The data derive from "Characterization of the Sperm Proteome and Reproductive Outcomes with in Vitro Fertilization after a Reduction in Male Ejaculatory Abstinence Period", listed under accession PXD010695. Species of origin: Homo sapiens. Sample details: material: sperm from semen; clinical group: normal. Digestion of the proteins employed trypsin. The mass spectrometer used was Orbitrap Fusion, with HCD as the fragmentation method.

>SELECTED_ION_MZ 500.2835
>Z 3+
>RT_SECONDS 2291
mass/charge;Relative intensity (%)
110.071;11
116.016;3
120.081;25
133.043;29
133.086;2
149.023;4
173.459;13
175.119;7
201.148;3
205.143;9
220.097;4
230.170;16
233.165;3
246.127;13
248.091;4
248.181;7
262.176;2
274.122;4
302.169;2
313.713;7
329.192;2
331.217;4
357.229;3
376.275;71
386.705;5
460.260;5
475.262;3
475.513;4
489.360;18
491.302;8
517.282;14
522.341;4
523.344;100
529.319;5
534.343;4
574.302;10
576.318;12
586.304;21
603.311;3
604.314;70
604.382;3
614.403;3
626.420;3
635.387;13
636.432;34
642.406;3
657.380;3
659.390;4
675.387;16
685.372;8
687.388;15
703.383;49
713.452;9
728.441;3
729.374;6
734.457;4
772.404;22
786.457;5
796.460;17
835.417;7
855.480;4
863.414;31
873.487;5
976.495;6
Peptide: (+229.16)-TEGSVC(+57.02)LFK(+229.16) (near certain)
Modified residues: a TMT 6/10/11-plex tag on the N-terminus, carbamidomethylation on C6 and a TMT 6/10/11-plex tag on K9
Chemical formula: C61[13C]8H113N13[15N]2O19S
Share of listed intensity explained: 69%
Source protein: A-kinase anchor protein 4 (AKAP4, Q5JQC9)
Residues: 93-101
Observed mass: 1497.829 Da
Residues the ladder does not order: none
Interpreted peaks:
376.28 y1 +K(+229.16)
523.34 y2 +F
262.18 y2(2+)
636.43 y3 +L
796.46 y4 +C(+57.02)
331.22 b1 +(+229.16)-T
460.26 b2 +E
517.28 b3 +G
604.31 b4 +S
703.38 b5 +V
863.41 b6 +C(+57.02)
976.50 b7 +L
586.30 b4-H2O
685.37 b5-H2O
576.32 a4
675.39 a5
835.42 a6
246.13 int C(+57.02)L-CO
274.12 int C(+57.02)L
120.08 imm. F
133.04 imm. C(cam)
230.17 tag ion